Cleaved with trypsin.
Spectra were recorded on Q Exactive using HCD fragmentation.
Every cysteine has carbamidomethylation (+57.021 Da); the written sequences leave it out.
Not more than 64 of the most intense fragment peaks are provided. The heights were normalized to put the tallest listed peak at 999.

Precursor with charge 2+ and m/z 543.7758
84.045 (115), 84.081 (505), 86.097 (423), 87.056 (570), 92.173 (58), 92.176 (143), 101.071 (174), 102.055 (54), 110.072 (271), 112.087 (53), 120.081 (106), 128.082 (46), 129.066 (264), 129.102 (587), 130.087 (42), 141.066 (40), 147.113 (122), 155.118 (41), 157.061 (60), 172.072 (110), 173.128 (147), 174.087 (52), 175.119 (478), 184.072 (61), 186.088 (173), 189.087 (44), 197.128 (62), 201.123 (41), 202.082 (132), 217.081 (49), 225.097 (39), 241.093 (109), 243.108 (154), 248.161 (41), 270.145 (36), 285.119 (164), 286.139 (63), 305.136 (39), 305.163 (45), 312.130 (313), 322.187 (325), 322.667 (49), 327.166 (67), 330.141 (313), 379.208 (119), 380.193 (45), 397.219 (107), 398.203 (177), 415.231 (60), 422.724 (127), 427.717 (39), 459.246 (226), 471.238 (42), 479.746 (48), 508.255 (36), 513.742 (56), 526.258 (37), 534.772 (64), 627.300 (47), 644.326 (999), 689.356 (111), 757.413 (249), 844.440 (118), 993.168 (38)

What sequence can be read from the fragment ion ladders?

Precursor m/z 543.7758 at 2+ works out to 1085.537 Da neutral mass.

Stepping through the y ions from the C-terminus, beginning from water plus a proton (19.018):
y1 175.119: +156.101 = R
y2 322.187: +147.068 = F
y3 459.246: +137.059 = H
y5 644.326: +185.080 = a gap that could be A + N, or G + Q
y6 757.413: +113.087 = L/I
y7 844.440: +87.027 = S
Going from the last y ion to the whole peptide (MH+): 242.10 = a gap that could be N + Q

b series, reading in from the N-terminus, initial value a proton (1.007):
b ion 129.066: +128.059 = a gap that could be Q, or A + G
b ion 243.108: +114.042 = N
b ion 330.141: +87.033 = S

These steps get as far as [gap 128.059]NSL[gap 185.080]HFR, leaving the gaps open. Any L could be I.

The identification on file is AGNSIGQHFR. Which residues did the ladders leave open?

128.059: AG, 128.059 by calculation
185.080: GQ, 185.080 by calculation
Peptide mass: 1085.537 Da (calculated).

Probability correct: 99%
Peak assignments: 644.326 y5, 87.056 imm(N), 175.119 y1, 86.097 imm(L/I), 322.187 y2, 312.130 b4-H2O, 330.141 b4, 110.072 imm(H), 129.066 b2, 757.413 y6, 459.246 y3, 101.071 a2, 186.088 internal GQ, 243.108 b3, 173.128 internal SI-CO, 202.082 internal NS, 422.724 y7++, 379.208 y6++, 844.440 y7, 84.045 imm(Q-NH3), 172.072 internal GN, 120.081 imm(F), 534.772 p-H2O++, 184.072 internal NS-H2O, 112.087 imm(R-NH3), 174.087 internal NS-CO, 322.667 y5++, 479.746 y8++, 627.300 y5-NH3, 305.163 y2-NH3, 471.238 y8-NH3++, 201.123 internal SI, 225.097 b3-H2O, 508.255 y9++